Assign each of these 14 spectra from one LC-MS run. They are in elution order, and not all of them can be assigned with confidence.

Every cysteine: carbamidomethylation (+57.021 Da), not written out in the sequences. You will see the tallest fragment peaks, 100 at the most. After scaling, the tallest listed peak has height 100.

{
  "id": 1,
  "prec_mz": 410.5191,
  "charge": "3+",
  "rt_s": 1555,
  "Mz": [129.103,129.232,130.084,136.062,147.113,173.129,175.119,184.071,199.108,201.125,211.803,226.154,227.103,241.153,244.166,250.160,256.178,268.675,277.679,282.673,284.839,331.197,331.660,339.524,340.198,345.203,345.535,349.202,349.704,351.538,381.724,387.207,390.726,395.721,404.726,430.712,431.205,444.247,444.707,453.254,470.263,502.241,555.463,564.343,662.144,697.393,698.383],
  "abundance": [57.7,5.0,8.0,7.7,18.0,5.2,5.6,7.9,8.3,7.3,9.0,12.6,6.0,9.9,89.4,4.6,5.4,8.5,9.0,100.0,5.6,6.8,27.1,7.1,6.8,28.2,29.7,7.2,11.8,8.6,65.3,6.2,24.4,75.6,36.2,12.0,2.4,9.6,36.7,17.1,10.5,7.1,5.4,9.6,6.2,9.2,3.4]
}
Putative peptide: none found

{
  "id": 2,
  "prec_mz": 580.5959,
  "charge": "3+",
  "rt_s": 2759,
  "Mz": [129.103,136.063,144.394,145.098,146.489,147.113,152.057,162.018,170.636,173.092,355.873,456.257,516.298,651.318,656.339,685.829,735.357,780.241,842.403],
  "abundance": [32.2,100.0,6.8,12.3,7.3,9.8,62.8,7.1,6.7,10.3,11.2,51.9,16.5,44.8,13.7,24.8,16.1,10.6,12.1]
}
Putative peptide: ATVS[Phospho]PGPHAGEAEPPSR (highly likely, 90%)
PTMs: phosphorylation on S4 | Molecular formula: C70H111N22O28P | Share of listed intensity explained: 41% | Bonds covered: 5 of 16 | From protein: Period circadian protein homolog 2 (PER2, O15055) | Order taken from the database: A1-T2, V3-S4, P5-A9, G10-E11, A12-E13, P14-R17
Labelled peaks:
145.098	a2
173.092	b2
456.257	y4
651.318	y13++
656.339	y6
685.829	y14-H3PO4++
735.357	y15-H3PO4++
842.403	y8

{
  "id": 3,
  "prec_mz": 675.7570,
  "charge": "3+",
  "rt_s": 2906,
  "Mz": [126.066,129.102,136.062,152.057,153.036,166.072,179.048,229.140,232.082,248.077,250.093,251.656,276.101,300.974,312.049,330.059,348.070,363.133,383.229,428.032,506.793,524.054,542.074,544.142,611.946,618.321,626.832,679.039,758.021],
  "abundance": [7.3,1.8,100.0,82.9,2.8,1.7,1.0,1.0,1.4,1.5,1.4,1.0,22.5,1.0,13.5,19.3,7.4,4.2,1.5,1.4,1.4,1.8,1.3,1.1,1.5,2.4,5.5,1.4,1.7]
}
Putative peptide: unidentified

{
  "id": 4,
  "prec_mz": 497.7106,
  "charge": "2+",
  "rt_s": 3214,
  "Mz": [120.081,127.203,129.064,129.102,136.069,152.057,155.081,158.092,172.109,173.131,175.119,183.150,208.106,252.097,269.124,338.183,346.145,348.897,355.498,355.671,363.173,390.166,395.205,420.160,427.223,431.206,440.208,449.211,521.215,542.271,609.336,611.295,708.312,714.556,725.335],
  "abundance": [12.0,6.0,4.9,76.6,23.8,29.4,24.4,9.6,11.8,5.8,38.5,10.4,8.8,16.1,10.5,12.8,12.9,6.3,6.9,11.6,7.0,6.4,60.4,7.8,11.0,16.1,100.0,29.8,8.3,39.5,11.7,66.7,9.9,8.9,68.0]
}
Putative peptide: no peptide assigned

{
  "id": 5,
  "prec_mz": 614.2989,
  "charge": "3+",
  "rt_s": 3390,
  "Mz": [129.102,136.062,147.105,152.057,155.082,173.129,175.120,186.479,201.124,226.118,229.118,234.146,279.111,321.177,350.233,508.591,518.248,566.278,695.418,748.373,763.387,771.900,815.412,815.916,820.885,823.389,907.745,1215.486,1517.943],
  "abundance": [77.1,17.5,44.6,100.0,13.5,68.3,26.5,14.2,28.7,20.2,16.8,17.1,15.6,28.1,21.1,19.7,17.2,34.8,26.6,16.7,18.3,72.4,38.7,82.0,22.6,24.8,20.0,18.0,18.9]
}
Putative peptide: ISVGRLS[Phospho]PQQESSASSK (almost certain, 99%)
PTMs: phosphorylation on S7 | Molecular formula: C72H126N23O31P | Share of listed intensity explained: 48% | Bonds covered: 5 of 16 | From protein: Zinc finger protein 40 (HIVEP1, P15822) | Order taken from the database: I1-S2, V3-L6, S7-E11, S12-A14, S16-K17
Labelled peaks:
129.102	y1-H2O
173.129	a2
201.124	b2
226.118	int PQ
234.146	y2
321.177	y3
566.278	y6
695.418	b7-H3PO4
771.900	y15-H3PO4++
815.412	y16-H3PO4++
820.885	y15++
1215.486	y11

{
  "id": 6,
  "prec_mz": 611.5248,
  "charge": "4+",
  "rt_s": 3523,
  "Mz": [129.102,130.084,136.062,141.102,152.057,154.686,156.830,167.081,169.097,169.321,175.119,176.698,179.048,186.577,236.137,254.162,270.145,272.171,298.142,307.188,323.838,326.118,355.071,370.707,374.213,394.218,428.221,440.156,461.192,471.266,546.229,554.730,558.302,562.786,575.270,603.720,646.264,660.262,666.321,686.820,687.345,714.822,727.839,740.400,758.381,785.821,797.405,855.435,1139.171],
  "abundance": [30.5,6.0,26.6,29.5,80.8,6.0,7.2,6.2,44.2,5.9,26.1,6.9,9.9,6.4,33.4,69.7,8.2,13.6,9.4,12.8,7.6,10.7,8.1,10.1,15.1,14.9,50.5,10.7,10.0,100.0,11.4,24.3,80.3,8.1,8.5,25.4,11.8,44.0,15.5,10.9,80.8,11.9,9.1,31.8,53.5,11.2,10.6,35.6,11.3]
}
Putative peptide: RPAS[Phospho]PSS[Phospho]PEHLPATPAESPAQR (more likely than not, 75%) or RPAS[Phospho]PS[Phospho]SPEHLPATPAESPAQR (less likely, 15%) or RPASPS[Phospho]S[Phospho]PEHLPATPAESPAQR (less likely, 10%)
The fragments leave the site open.
From protein: Sin3 histone deacetylase corepressor complex component SDS3 (SUDS3, Q9H7L9)
Labelled peaks (first sequence):
141.102	int PA-CO
169.097	int PA
175.119	y1
236.137	y4++
254.162	b2
270.145	int PAT
298.142	int PAE
307.188	b3-H2O
374.213	y3
394.218	b4-H3PO4
428.221	y8++
471.266	y4
554.730	b10-H3PO4++
558.302	y5
562.786	y11++
603.720	b10++
660.262	b11++
687.345	y6
758.381	y7
785.821	b14-H2O++
855.435	y8

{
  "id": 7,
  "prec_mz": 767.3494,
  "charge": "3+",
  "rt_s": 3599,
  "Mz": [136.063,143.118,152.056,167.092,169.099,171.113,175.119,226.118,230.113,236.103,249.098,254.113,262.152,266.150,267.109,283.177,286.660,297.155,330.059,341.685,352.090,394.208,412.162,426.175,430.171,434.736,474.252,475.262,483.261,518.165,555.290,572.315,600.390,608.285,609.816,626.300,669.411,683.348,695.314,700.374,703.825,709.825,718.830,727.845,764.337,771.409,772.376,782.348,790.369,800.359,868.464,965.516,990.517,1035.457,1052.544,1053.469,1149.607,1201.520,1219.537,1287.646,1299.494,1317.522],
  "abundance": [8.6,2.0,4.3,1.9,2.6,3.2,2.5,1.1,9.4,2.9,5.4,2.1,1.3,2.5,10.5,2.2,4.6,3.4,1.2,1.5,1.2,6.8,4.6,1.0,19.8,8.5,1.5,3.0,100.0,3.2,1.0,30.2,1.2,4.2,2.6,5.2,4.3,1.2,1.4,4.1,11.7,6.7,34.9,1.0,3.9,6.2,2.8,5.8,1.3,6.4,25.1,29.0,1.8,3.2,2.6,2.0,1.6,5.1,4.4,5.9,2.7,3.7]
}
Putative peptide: EHYPVSSPSS[Phospho]PSPPAQPGGVSR (highly likely, 90%) or EHYPVSSPS[Phospho]SPSPPAQPGGVSR (less likely, 5%)
The fragments leave the site open.
PTMs: phosphorylation on S10 | Molecular formula: C96H147N28O36P | Share of listed intensity explained: 70% | Bonds covered: 14 of 21 | From protein: Ankyrin repeat domain-containing protein 17 (ANKRD17, O75179) | Order taken from the database: E1-H2, P4-V5, P8-S10, G18-V20
Labelled peaks (first sequence):
169.099	int PA
175.119	y1
226.118	int QP
249.098	b2-H2O
262.152	y2
266.150	int PPA
267.109	b2
286.660	y6++
297.155	int PAQ
341.685	y7-H2O++
352.090	int PSS[Phospho]
394.208	int PPAQ
412.162	b3-H2O
430.171	b3
434.736	y9++
474.252	y10-H2O++
475.262	y5
483.261	y10++
555.290	y6-NH3
572.315	y6
608.285	b5-H2O
609.816	y13-H3PO4++
626.300	b5
683.348	y7-NH3
695.314	b6-H2O
700.374	y7
771.409	y8
782.348	b7-H2O
800.359	b7
868.464	y9
965.516	y10
1052.544	y11
1053.469	b10-H3PO4
1149.607	y12
1317.522	b12-H2O

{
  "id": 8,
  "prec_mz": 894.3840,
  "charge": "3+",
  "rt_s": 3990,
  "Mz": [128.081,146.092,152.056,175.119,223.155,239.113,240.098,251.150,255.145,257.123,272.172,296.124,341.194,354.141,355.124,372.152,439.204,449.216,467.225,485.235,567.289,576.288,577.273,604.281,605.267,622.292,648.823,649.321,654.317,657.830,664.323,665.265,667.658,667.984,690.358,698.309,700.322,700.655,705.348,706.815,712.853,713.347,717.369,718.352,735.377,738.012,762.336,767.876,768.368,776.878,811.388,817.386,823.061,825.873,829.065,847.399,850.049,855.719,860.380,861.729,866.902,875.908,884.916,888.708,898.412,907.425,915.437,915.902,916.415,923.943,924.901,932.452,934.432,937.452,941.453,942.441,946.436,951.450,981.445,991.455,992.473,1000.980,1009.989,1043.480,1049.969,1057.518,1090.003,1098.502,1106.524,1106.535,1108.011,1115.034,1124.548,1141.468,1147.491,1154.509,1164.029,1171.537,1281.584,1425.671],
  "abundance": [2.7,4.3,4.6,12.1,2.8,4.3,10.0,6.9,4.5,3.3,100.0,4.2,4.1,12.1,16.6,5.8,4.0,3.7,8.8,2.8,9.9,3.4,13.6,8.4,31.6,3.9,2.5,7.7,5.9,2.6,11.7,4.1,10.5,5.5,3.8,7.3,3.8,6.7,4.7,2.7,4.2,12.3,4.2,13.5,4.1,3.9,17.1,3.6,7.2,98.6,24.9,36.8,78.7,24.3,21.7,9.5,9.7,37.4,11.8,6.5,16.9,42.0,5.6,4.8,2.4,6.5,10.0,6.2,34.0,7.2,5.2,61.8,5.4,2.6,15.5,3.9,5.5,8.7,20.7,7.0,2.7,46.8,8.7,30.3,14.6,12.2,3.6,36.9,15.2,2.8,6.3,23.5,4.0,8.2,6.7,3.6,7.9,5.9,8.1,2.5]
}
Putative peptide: QQDLHLES[Phospho]PQRQPEYSPES[Phospho]PR (almost certain, 98%)
PTMs: phosphorylation on S8 and phosphorylation on S19 | Molecular formula: C107H167N33O44P2 | Share of listed intensity explained: 47% | Bonds covered: 11 of 20 | From protein: Coiled-coil domain-containing protein 86 (CCDC86, Q9H6F5) | Order taken from the database: E7-S8, P9-R11, P13-S16, P17-S19
Labelled peaks:
175.119	y1
223.155	int LH-CO
239.113	b2-H2O
240.098	b2-NH3
251.150	int LH
255.145	y2-NH3
257.123	b2
272.172	y2
341.194	y3-H3PO4
354.141	b3-H2O
355.124	b3-NH3
372.152	b3
467.225	b4-H2O
485.235	b4
567.289	y5-H3PO4
604.281	b5-H2O
605.267	b5-NH3
622.292	b5
654.317	y6-H3PO4
657.830	b11-H3PO4++
664.323	y11-H3PO4++
665.265	y5
698.309	b11-NH3++
706.815	b11++
717.369	b6-H2O
718.352	b6-NH3
735.377	b6
762.336	b12-NH3++
776.878	y13-H3PO4++
817.386	y7-H3PO4
825.873	y13++
847.399	b7-NH3
860.380	y14-H3PO4++
861.729	parent-H3PO4+++
888.708	parent-NH3+++
924.901	y15-H3PO4++
946.436	y8-H3PO4
981.445	y16-H3PO4++
1043.480	y9-H3PO4
1049.969	y17-H3PO4++
1106.524	y18-H3PO4++
1141.468	y9
1164.029	y19-H3PO4++
1171.537	y10-H3PO4

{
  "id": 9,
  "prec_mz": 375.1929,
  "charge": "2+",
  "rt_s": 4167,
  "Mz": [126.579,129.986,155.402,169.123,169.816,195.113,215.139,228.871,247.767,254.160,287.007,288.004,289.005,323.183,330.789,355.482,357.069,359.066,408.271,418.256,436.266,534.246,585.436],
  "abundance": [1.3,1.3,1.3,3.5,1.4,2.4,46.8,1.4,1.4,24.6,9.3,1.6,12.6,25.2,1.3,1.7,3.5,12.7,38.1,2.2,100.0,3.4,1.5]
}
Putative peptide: unassigned

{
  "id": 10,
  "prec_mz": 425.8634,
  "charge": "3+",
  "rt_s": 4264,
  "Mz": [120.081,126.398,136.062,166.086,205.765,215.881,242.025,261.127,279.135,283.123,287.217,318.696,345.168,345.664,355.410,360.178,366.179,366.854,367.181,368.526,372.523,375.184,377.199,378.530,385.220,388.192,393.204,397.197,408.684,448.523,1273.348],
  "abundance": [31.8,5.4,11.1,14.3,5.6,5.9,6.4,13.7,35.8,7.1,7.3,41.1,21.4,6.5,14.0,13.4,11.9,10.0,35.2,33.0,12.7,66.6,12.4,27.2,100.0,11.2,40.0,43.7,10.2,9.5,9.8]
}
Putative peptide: unknown

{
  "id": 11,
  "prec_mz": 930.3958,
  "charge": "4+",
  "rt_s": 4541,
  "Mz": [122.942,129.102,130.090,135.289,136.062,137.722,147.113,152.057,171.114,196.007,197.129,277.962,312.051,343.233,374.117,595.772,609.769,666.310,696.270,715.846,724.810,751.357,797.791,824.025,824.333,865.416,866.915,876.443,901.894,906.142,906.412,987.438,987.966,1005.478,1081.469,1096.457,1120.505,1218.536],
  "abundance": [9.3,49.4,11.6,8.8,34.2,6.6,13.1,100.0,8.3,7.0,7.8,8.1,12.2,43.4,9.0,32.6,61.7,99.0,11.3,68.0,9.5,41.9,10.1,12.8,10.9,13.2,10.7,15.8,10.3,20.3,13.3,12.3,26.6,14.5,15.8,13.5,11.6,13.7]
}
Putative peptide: unassigned

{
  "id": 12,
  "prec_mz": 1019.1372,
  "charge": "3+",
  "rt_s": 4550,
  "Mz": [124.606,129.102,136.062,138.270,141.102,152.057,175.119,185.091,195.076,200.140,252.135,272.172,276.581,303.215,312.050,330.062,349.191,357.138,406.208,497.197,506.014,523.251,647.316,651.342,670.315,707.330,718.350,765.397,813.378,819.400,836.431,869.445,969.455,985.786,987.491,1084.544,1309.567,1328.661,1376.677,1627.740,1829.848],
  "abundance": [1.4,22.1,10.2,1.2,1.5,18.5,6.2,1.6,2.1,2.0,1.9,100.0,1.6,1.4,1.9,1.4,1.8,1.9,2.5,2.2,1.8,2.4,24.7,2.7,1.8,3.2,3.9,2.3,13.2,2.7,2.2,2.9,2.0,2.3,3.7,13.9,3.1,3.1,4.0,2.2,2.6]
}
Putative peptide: MELERPGGNEITRGGSTSYGTGSETESPR (about even, 55%)
Labelled peaks:
175.119	y1
185.091	int SP
272.172	y2
718.350	y6
813.378	b7
1829.848	y18

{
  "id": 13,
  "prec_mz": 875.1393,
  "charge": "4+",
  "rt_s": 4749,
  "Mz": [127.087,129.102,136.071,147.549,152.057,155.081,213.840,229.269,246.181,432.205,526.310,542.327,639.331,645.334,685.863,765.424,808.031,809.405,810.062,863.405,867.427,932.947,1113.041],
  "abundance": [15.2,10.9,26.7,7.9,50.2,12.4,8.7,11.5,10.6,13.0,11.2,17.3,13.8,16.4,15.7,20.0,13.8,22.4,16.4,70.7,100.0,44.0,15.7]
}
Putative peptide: SRPEAVSHPLNTVTEDMYTNGS[Phospho]PAPGS[Phospho]PAQVK (about even, 55%)
Labelled peaks:
127.087	int PG-CO
129.102	y1-H2O
155.081	int PG
246.181	y2
432.205	y8++
542.327	y5
645.334	b12++
685.863	b13-H2O++
765.424	y8-H3PO4
863.405	y8
867.427	b16++
932.947	b17++

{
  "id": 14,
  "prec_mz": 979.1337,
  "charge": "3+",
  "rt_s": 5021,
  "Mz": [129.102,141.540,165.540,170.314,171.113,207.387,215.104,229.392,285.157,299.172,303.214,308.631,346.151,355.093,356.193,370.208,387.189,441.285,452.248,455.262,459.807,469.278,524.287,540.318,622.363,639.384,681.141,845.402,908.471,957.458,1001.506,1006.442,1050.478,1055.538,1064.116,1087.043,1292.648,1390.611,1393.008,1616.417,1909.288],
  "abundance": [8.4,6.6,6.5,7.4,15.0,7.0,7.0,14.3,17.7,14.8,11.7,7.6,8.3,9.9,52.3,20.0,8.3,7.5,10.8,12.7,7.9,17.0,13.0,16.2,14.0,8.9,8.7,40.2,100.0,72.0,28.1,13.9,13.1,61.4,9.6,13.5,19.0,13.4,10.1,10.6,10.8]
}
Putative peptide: VAVNALAVGEPGTAS[Phospho]KPAS[Phospho]PIGGPTQEEK (about even, 55%) or VAVNALAVGEPGT[Phospho]ASKPAS[Phospho]PIGGPTQEEK (less likely, 35%)
The fragments leave the site open.
From protein: E1A-binding protein p400 (EP400, Q96L91)
Labelled peaks (first sequence):
129.102	y1-H2O
171.113	b2
285.157	int AVN
299.172	int NAL
356.193	int AVNA
370.208	int NALA
387.189	y3-H2O
455.262	b5
622.363	b7-NH3
639.384	b7
845.402	y8
957.458	y19-H3PO4++
1006.442	y19++
1050.478	y21-H3PO4++
1055.538	y10
1292.648	y13-H3PO4

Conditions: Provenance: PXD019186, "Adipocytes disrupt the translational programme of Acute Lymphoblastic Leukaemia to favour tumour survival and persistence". The sample was obtained from Homo sapiens. Digestion protease: trypsin. The data come from Q Exactive.